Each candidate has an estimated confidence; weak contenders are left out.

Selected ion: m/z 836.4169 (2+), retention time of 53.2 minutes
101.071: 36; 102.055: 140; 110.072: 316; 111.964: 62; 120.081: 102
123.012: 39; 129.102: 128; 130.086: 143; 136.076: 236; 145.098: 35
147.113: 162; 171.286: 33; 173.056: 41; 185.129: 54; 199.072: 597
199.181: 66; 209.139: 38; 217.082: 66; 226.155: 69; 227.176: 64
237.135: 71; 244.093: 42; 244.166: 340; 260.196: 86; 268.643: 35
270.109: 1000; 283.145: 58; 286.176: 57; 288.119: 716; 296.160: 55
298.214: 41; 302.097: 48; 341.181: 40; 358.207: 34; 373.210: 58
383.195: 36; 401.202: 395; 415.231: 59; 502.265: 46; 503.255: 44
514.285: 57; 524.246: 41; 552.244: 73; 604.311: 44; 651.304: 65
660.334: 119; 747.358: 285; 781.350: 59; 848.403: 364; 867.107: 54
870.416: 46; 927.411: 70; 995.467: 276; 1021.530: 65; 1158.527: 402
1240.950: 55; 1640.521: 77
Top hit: DTALLYFTSGTSGNPK (very strong)
Modified residues: none; Calculated mass: 1670.8152 Da; Matched intensity: 77%; Cleavages seen: 13 of 15; Source protein: AMP-binding protein (TPE_0985, S6A3E1); Neutral mass: 1670.819 Da
Explained peaks:
101.071: 36 ?; 102.055: 140 ?; 110.072: 316 ?; 111.964: 62 ?; 120.081: 102 imm F
123.012: 39 ?; 129.102: 128 y(1)-H2O; 130.086: 143 y(1)-NH3; 136.076: 236 imm Y; 145.098: 35 ?
147.113: 162 y(1); 171.286: 33 ?; 173.056: 41 ?; 185.129: 54 int. AL; 199.072: 597 b(2)-H2O
199.181: 66 int. LL-CO; 209.139: 38 ?; 217.082: 66 b(2); 226.155: 69 y(2)-H2O; 227.176: 64 int. LL
237.135: 71 ?; 244.093: 42 ?; 244.166: 340 y(2); 260.196: 86 ?; 268.643: 35 ?
270.109: 1000 b(3)-H2O; 283.145: 58 ?; 286.176: 57 int. TAL; 288.119: 716 b(3); 296.160: 55 ?
298.214: 41 int. ALL; 302.097: 48 ?; 341.181: 40 y(3)-NH3; 358.207: 34 y(3); 373.210: 58 a(4)
383.195: 36 b(4)-H2O; 401.202: 395 b(4); 415.231: 59 y(4); 502.265: 46 y(5); 503.255: 44 ?
514.285: 57 b(5); 524.246: 41 ?; 552.244: 73 ?; 604.311: 44 ?; 651.304: 65 ?
660.334: 119 y(7); 747.358: 285 y(8); 781.350: 59 ?; 848.403: 364 y(9); 867.107: 54 ?
870.416: 46 ?; 927.411: 70 ?; 995.467: 276 y(10); 1021.530: 65 ?; 1158.527: 402 y(11)
1240.950: 55 ?; 1640.521: 77 ?

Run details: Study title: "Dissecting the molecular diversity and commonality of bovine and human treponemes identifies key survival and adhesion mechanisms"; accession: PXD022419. Protein cleavage by trypsin. The experiment used Q Exactive as its mass spectrometer.